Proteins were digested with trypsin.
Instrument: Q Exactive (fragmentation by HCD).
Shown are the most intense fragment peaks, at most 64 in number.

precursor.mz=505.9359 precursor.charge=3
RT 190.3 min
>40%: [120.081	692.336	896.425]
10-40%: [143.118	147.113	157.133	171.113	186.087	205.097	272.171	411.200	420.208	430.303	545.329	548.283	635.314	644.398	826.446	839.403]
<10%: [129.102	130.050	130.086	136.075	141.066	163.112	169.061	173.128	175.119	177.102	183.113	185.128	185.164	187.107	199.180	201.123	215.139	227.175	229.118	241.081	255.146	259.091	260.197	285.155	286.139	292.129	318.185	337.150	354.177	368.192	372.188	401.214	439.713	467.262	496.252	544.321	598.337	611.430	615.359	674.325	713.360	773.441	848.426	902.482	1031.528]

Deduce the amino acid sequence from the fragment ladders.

The neutral mass is 1514.786 Da for the 3+ precursor at m/z 505.9359.

Reading the y ions from the C-terminus, with water plus a proton (19.018) as the start:
y1 147.113: +128.095 = K
y2 260.197: +113.084 = L/I
y4 430.303: +170.106 = a gap consistent with A + V, or G + L/I
y5 545.329: +115.026 = D
y6 644.398: +99.069 = V
y7 773.441: +129.043 = E
y8 902.482: +129.041 = E
y9 1031.528: +129.046 = E
Going from the last y ion to the whole peptide (MH+): 484.27 = a gap (residues unknown)

b ladder as read from the N-terminus, with a proton (1.007) as the base:
b2 186.087: +185.080 = a gap consistent with A + N, or G + Q
b3 285.155: +99.068 = V
b4 372.188: +87.033 = S

Joining the ladders at b 372.188 and y 1031.528: 113.08 = L/I

That gives <185.080>VSLEEEVD<170.106>LK; these steps do not settle the rest. L = Leu or Ile.

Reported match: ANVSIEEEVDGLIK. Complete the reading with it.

185.080 = AN (calculated 185.080)
170.106 = GL (calculated 170.106)
Total: 1514.783 Da calculated, 1514.786 Da from the precursor.

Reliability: 99%
Explained peaks: 147.11 is y1, 260.20 is y2, 430.30 is y4, 545.33 is y5, 644.40 is y6, 773.44 is y7, 902.48 is y8, 1031.53 is y9, 186.09 is b2, 285.16 is b3, 372.19 is b4, 129.10 is y1-H2O, 130.09 is y1-NH3, 169.06 is b2-NH3, 354.18 is b4-H2O, 467.26 is b5-H2O